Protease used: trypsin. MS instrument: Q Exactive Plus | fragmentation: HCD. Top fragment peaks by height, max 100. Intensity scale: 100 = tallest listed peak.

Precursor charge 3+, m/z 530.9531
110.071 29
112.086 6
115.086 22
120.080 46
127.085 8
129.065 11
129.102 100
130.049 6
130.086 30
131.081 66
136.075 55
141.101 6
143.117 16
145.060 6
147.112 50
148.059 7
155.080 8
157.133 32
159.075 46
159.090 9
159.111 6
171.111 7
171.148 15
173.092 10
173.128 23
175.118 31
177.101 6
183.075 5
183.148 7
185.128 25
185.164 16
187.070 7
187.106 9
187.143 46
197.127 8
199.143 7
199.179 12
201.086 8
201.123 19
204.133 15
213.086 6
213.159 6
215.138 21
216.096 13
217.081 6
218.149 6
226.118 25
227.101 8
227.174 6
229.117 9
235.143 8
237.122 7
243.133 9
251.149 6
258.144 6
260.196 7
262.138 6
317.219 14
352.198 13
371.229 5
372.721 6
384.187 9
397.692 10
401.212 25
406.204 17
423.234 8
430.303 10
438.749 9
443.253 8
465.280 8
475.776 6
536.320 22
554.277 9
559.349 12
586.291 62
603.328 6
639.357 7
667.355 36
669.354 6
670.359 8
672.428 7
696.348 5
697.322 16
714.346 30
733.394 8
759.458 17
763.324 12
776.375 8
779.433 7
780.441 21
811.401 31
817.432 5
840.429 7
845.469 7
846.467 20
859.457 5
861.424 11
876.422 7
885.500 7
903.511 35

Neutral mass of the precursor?
M = (m/z − 1.00728) × 3 = 1589.837 Da.

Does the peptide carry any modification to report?
No reportable modification.

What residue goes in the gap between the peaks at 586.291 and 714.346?
A difference of 128.055 is observed; it matches glutamine (Q), residue mass 128.059.

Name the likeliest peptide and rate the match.
ITHLAMLPQGQPER
ID confidence: 99%

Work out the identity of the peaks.
y1 at 175.118 | y3 at 401.212 | y5 at 586.291 | y6 at 714.346 | y7 at 811.401 | y7^2+ at 406.204 | b2 at 215.138 | b3 at 352.198 | b4 at 465.280 | b5 at 536.320 | b6 at 667.355 | b7 at 780.441 | y3-NH3 at 384.187 | y6-NH3 at 697.322 | y7-NH3^2+ at 397.692 | b2-H2O at 197.127 | a2 at 187.143 | a6 at 639.357 | internal THLA at 423.234 | imm(H) at 110.071 | imm(R-NH3) at 112.086